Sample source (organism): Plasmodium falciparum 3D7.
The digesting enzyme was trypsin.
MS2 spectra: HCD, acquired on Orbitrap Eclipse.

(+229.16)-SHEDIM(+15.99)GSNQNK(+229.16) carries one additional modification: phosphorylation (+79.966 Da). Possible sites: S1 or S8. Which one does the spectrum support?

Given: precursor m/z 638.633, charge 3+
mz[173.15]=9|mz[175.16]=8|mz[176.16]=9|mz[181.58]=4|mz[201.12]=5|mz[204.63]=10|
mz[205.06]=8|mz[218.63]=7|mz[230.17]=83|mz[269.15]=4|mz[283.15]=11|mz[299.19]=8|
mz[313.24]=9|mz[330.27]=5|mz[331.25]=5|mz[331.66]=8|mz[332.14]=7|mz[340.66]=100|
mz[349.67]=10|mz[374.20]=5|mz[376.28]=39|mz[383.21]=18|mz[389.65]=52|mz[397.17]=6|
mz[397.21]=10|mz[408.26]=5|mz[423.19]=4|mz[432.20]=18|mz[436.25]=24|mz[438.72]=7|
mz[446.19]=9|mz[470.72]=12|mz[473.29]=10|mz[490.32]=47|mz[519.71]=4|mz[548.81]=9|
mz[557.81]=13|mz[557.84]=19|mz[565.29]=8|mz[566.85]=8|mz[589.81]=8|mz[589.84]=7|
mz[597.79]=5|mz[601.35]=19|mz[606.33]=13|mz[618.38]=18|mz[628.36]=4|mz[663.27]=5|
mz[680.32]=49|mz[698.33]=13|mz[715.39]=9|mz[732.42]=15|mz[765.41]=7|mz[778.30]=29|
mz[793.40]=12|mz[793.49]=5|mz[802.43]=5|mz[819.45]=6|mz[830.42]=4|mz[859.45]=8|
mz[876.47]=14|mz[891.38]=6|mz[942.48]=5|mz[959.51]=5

b4^2 at 389.65, b4 at 778.30 and y6 at 876.47 will fit S1 but will not fit S8. So it is S1: (+229.16)-S(+79.97)HEDIM(+15.99)GSNQNK(+229.16).

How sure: 0.99
Annotation: b4-H3PO4^2 at 340.66, whole tag at 230.17, b4^2 at 389.65, b4-H3PO4 at 680.32, y2 at 490.32, y1 at 376.28, b4 at 778.30, b2-H3PO4 at 436.25, y3-NH3 at 601.35, y3 at 618.38, y4 at 732.42, y6 at 876.47, b6-H3PO4^2 at 470.72, b5-H3PO4 at 793.40, b3-H3PO4^2 at 283.15, y2-NH3 at 473.29, b5-H3PO4^2 at 397.21, b5^2 at 446.19, y4-NH3 at 715.39, b3-H3PO4 at 565.29, y6-NH3 at 859.45, internal-M(+15.99)G at 205.06, b3^2 at 332.14, b2-H3PO4^2 at 218.63, b5 at 891.38, y5 at 819.45, b1 at 397.17, b3 at 663.27, y7-CH4SO at 959.51, y5-NH3 at 802.43, b6^2 at 519.71